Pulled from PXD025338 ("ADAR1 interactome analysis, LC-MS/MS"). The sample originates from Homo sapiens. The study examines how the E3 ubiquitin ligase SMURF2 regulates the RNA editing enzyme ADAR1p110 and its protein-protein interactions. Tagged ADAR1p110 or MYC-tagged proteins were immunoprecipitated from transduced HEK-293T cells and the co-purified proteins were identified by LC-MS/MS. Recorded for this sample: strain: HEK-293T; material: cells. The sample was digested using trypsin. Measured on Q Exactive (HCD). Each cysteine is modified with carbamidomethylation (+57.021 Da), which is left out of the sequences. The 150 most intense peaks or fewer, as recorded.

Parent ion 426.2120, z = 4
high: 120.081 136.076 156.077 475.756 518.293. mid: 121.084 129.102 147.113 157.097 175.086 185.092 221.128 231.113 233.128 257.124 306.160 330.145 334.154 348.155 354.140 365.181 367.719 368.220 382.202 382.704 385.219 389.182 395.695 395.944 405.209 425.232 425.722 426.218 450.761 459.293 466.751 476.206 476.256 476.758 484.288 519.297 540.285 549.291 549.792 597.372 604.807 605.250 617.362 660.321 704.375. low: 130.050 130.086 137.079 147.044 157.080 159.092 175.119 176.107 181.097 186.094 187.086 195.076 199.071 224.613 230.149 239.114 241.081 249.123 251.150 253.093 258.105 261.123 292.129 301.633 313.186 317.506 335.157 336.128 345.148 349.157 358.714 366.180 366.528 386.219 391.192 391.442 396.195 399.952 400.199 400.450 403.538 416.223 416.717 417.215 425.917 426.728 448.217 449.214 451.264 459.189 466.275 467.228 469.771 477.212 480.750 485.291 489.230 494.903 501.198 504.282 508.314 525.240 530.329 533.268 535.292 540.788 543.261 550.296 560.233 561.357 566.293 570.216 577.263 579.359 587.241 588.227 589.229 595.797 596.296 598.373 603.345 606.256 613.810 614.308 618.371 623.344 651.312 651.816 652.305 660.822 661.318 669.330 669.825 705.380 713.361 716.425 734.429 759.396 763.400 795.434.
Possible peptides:
- SPYQEFTDHLVKTH: high, 99%
Calculated mass: 1700.8158 Da; Matched intensity: 61%; Bonds covered: 11 of 13; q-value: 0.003; Organism: Homo sapiens; Neutral mass: 1700.819 Da; Residues whose order the peaks leave open: S1-P2, T7-D8
Ions assigned: F immonium = 120.081, F immonium+i = 121.084, Y immonium = 136.076, Y immonium+i = 137.079, y(1) = 156.077, y(1)+i = 157.080, a(2) = 157.097, b(2) = 185.092, b(2)+i = 186.094, internal-FT-CO = 221.128, internal-KT = 230.149, internal-FT-H2O = 231.113, internal-PY-CO = 233.128, y(2)-H2O = 239.114, internal-FT = 249.123, internal-HL = 251.150, internal-DH = 253.093, y(2) = 257.124, internal-PY = 261.123, internal-YQ = 292.129, y(8)^3 = 317.506, b(3)-H2O = 330.145, internal-TDH-H2O = 336.128, b(3) = 348.155, b(3)+i = 349.157, internal-TDH = 354.140, y(6)-H2O^2 = 358.714, y(9)^3 = 366.528, y(6)^2 = 367.719, y(6)^2+i = 368.220, y(3) = 385.219, y(3)+i = 386.219, internal-PYQ = 389.182, y(7)-H2O^2 = 416.223, y(7)-NH3^2 = 416.717, y(7)-NH3^2+i = 417.215, b(4)-NH3 = 459.189, y(4)-H2O = 466.275, y(8)-H2O^2 = 466.751, internal-TDHL = 467.228, y(8)^2 = 475.756, y(8)^2+i = 476.256, y(8)^2+2i = 476.758, y(4) = 484.288, y(4)+i = 485.291, y(9)-H2O^2 = 540.285, y(9)-H2O^2+i = 540.788, y(9)^2 = 549.291, y(9)^2+i = 549.792, y(9)^2+2i = 550.296, a(5) = 577.263, y(5)-H2O = 579.359, b(5)-H2O = 587.241, b(5)-NH3 = 588.227, b(5)-NH3+i = 589.229, y(5) = 597.372, y(5)+i = 598.373, y(10)-H2O^2 = 604.807, b(5) = 605.250, b(5)+i = 606.256, y(10)^2 = 613.810, y(10)^2+i = 614.308, y(11)-NH3^2 = 669.330, y(11)-NH3^2+i = 669.825, y(6)-H2O = 716.425, y(6) = 734.429